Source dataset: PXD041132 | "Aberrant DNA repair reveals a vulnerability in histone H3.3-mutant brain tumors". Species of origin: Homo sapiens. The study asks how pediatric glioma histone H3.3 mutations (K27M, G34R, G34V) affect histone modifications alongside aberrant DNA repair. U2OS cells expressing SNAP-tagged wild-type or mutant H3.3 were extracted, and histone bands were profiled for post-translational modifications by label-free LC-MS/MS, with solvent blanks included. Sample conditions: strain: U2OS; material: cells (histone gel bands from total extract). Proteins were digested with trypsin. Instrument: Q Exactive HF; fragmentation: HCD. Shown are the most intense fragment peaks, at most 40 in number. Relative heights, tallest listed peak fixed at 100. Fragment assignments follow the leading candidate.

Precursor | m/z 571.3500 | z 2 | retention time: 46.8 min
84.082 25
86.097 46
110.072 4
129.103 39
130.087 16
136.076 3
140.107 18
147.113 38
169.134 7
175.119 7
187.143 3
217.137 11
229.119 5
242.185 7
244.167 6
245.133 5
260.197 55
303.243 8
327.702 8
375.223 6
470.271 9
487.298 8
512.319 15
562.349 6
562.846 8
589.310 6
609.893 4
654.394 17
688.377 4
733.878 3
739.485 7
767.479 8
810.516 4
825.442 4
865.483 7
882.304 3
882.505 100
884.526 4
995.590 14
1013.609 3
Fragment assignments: y(1) (147.113); y(2) (260.197); y(3) (375.223); b(4) (470.271); b(5) (654.394); b(5)++ (327.702); b(6) (767.479); b(7) (882.505); b(8) (995.590); y(1)-H2O (129.103); y(1)-NH3 (130.087); y(2)-H2O (242.185); b(7)-NH3 (865.483); a(6) (739.485); parent-H2O++ (562.349); ID internal (229.119); imm(K-NH3) (84.082); imm(L/I) (86.097); parent-H2O++ 13C (562.846)
Best hit: RALEK[Propionyl]IDLK, very likely
Modifications: propionylation on K5; Elemental formula: C51H92N14O15; Mass error: -1.1 ppm; Explained intensity: 76%; From protein: Large ribosomal subunit protein uL3 (RPL3, P39023); Organism: Homo sapiens; Precursor neutral mass: 1140.685 Da; Residues the ladder does not order: R1-E4